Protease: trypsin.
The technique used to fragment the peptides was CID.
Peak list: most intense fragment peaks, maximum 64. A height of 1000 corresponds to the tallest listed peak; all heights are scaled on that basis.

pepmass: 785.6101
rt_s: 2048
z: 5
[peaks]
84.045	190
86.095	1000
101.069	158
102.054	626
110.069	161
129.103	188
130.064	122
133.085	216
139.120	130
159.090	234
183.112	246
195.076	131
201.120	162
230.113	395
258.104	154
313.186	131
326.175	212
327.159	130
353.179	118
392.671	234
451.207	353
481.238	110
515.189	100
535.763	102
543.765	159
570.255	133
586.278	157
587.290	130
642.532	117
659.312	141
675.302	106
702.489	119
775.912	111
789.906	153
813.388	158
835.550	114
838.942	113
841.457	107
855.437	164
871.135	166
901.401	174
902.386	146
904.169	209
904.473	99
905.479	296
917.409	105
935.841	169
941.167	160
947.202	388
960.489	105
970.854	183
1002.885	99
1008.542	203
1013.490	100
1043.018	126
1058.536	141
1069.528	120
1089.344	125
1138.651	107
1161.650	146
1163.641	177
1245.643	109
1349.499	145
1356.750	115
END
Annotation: none
Sequence: unknown
Precursor neutral mass: 3923.014 Da